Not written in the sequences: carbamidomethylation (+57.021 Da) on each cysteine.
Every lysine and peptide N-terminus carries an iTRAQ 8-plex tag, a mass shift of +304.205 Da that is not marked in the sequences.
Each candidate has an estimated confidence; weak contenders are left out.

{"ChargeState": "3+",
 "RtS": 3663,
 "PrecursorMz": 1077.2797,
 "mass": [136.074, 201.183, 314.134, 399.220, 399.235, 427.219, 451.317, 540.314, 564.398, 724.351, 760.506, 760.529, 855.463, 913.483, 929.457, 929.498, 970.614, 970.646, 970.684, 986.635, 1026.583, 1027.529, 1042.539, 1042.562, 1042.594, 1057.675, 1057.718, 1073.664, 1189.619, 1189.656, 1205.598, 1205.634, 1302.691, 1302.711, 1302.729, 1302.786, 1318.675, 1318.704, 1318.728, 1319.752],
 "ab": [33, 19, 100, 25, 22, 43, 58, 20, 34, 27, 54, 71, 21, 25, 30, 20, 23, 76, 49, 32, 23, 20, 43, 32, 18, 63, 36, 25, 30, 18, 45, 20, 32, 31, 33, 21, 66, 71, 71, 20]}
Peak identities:
451.317  y1+ +K
564.398  y2+ +L
760.529  y4+ +PV
970.646  y6+ +PL
1057.675  y7+ +S
929.457  b6+
1042.562  b7+ +I
1205.598  b8+ +Y
1318.704  b9+ +L
314.134  internal PTD
136.074  Imm-Y
Interpretation: SFFEGGIYLPTDIISDISPLPVLK
How sure: fairly high
Modified residues: only the fixed ones | Molecular formula: C139[13C]14H241N31[15N]2O42 | Monoisotopic mass: 3228.8147 Da | Explained intensity: 41% | Bonds covered: 9 of 23 | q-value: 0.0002 | Observed mass: 3228.817 Da

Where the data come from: The material is from Arachis hypogaea. Sample conditions: run type: fraction series; material: shell; extract: high-pH reversed-phase peptide fraction; itraq channels: mixed treatment conditions. Digested with trypsin. Acquisition was done on TripleTOF 5600.